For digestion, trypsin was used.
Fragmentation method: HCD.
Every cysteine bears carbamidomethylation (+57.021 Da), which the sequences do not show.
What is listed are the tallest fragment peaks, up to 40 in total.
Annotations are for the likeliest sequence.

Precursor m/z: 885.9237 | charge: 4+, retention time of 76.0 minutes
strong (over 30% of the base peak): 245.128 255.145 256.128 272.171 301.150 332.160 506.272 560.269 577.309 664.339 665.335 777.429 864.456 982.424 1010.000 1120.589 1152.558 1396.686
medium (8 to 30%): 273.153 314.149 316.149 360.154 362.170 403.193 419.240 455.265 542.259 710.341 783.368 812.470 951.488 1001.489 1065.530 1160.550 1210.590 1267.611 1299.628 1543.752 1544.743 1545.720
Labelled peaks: 664.34 y6+; 301.15 b3+; 245.13 y4-NH3++; 1396.69 y13+; 332.16 PFS internal; 255.15 y2-NH3+; 560.27 PFSLD internal; 577.31 y5+; 1152.56 y11+; 777.43 y7+; 864.46 y8+; 506.27 y4+; 272.17 y2+; 951.49 y9+; 1544.74 y14+ iso1; 314.15 PFS-H2O internal; 1543.75 y14+; 1065.53 y10+; 273.15 a3+; 316.15 SLD internal; 360.15 FDP internal; 1299.63 y12+; 362.17 VFD internal; 1267.61 y22++; 1160.55 y20++; 419.24 y3+
Candidates: {"SNVFDPFSLDVWDPLKDFPFSNSSLSASFPR with a sodium ion in place of a proton (+21.982 Da); the site is not settled": "strong, 90%"}
Neutral mass: 3539.666 Da